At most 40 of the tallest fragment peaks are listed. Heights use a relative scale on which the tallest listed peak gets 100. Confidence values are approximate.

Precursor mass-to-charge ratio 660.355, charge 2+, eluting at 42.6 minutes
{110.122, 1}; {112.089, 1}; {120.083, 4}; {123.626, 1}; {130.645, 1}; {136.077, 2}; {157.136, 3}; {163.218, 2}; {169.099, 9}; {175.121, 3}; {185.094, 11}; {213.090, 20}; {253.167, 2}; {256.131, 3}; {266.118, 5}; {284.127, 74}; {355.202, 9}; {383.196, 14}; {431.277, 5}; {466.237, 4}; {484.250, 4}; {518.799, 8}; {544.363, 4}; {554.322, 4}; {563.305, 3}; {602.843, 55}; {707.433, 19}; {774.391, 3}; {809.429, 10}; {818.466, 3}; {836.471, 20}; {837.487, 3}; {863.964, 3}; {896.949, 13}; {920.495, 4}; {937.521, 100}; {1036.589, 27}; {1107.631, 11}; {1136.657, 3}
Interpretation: DPAVTEYIQRK (near certain, 99%)
Calculated mass: 1318.6881 Da | Backbone bonds with an ion: 8 of 10 | From protein: Fructose-1,6-bisphosphatase 1 (FBP1, P09467) | Residues: 221-231 | Order not fixed by the main ion series: Q9-K11
Assigned peaks:
{110.122, 1} unknown; {112.089, 1} R-NH3 immonium; {120.083, 4} unknown; {123.626, 1} unknown; {130.645, 1} unknown; {136.077, 2} Y immonium; {157.136, 3} unknown; {163.218, 2} unknown; {169.099, 9} internal PA; {175.121, 3} unknown; {185.094, 11} a2; {213.090, 20} b2; {253.167, 2} unknown; {256.131, 3} a3; {266.118, 5} b3-H2O; {284.127, 74} b3; {355.202, 9} a4; {383.196, 14} b4; {431.277, 5} y3; {466.237, 4} b5-H2O; {484.250, 4} b5; {518.799, 8} y8^2+; {544.363, 4} y4; {554.322, 4} y9^2+; {563.305, 3} unknown; {602.843, 55} y10^2+; {707.433, 19} y5; {774.391, 3} unknown; {809.429, 10} unknown; {818.466, 3} y6-H2O; {836.471, 20} y6; {837.487, 3} unknown; {863.964, 3} unknown; {896.949, 13} unknown; {920.495, 4} y7-NH3; {937.521, 100} y7; {1036.589, 27} y8; {1107.631, 11} y9; {1136.657, 3} unknown

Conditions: Derived from Homo sapiens. The method of fragmentation was HCD.